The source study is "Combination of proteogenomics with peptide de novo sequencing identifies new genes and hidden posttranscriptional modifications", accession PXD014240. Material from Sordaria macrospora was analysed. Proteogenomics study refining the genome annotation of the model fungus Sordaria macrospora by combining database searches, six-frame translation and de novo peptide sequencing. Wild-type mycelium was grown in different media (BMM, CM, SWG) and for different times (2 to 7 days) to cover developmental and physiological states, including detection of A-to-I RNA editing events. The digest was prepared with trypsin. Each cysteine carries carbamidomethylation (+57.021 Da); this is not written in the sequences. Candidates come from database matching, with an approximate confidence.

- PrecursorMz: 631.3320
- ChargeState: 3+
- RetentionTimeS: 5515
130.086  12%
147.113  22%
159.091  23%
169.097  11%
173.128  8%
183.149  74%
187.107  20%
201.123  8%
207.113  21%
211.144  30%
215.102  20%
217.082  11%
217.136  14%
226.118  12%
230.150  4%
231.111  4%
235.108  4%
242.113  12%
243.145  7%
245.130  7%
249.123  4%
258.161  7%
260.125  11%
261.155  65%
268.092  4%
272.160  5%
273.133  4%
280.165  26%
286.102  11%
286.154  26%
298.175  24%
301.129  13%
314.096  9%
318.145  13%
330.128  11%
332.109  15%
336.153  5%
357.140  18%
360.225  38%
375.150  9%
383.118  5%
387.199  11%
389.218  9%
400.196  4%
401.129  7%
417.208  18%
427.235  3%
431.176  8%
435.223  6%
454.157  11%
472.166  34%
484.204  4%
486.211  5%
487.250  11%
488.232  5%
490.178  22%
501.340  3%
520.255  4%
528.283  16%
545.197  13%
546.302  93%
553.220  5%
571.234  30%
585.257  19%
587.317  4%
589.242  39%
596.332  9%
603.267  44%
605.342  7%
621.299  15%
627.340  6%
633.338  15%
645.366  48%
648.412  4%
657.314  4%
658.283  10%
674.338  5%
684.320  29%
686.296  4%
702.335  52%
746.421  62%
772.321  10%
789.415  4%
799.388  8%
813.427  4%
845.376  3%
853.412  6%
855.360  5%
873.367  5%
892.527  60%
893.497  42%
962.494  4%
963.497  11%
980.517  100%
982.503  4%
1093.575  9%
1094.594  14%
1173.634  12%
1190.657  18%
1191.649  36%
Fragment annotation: 147.11 [y1]; 261.16 [y2]; 360.23 [y3]; 546.30 [y4]; 645.37 [y5]; 746.42 [y6]; 893.50 [y7]; 980.52 [y8]; 1190.66 [y10]; 215.10 [b2]; 330.13 [b3]; 431.18 [b4]; 589.24 [b6]; 702.34 [b7]; 799.39 [b8]; 130.09 [y1-NH3]; 243.15 [y2-H2O]; 962.49 [y8-H2O]; 963.50 [y8-NH3]; 1173.63 [y10-NH3]; 587.32 [y10-NH3^2]; 571.23 [b6-H2O]; 684.32 [b7-H2O]; 187.11 [a2]; 674.34 [a7]; 173.13 [IS-CO internal]; 183.15 [LP-CO internal]; 201.12 [IS internal]; 207.11 [SF-CO internal]; 211.14 [LP internal]; 217.08 [DT internal]; 231.11 [FT-H2O internal]; 235.11 [SF internal]; 242.11 [TSA-H2O internal]; 249.12 [FT internal]; 258.16 [VW-CO internal]; 260.13 [TSA internal]; 272.16 [SAL internal]; 280.17 [PIS-H2O internal]; 286.15 [VW internal]; 298.18 [PIS internal]; 314.10 [DDT-H2O internal]; 318.15 [SFT-H2O internal]; 332.11 [DDT internal]; 336.15 [SFT internal]; 375.15 [DTSA internal]; 400.20 [WVN internal]; 435.22 [SFTV internal]; 159.09 [W immonium]
Putative peptide: VDDTSALPISFTVWVNK
Confidence: 99%
Formula: C87H134N20O27; Calculated mass: 1890.9727 Da; Precursor mass error: +0.8 ppm; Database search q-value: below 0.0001; Protein match: Coatomer subunit delta (SMACR_01924, A0A8S8ZHH7); Organism: Sordaria macrospora; Measured neutral mass: 1890.974 Da
Another precursor seems to contribute: HYEDLNTKPFFAGLIK (3+), giving 301.13 [b2]; 501.34 [y5]; 545.20 [b4]; 658.28 [b5]; 772.32 [b6]; 873.37 [b7]; 892.53 [y8]